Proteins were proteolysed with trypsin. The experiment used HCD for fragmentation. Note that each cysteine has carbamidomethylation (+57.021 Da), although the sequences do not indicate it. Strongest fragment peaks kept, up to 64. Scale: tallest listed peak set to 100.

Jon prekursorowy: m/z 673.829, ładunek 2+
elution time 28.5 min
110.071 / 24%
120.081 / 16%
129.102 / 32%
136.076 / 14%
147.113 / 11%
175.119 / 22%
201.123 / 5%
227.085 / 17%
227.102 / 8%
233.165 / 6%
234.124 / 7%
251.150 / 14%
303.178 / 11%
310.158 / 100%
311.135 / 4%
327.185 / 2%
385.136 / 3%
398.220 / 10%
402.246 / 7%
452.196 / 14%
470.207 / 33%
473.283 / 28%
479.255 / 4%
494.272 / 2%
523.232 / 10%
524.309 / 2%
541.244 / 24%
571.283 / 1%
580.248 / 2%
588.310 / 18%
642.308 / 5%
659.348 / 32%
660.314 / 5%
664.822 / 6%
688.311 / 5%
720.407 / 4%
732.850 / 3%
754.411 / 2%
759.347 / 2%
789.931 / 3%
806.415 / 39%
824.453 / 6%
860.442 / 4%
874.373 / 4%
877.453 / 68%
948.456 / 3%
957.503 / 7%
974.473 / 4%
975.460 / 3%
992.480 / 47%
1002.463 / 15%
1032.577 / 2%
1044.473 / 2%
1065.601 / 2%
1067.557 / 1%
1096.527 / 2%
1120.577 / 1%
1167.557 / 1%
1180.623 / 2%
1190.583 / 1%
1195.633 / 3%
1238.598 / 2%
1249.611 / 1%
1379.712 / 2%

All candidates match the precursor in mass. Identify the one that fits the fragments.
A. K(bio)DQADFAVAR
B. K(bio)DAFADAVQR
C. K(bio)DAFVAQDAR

K(bio)DAFADAVQR, listed as B. Matched fragment ions of the b and y series: 4 for A, 15 for B and 8 for C.

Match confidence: probable, 90%
Ion assignments:
120.081: F immonium
175.119: y1
303.178: y2
327.185: a1
402.246: y3
452.196: b2-H2O
470.207: b2
473.283: y4
523.232: b3-H2O
541.244: b3
571.283: y5-NH3
588.310: y5
659.348: y6
660.314: a4
664.822: prec-H2O 2+
688.311: b4
759.347: b5
806.415: y7
874.373: b6
877.453: y8
974.473: y9-H2O
975.460: y9-NH3
992.480: y9
1044.473: b8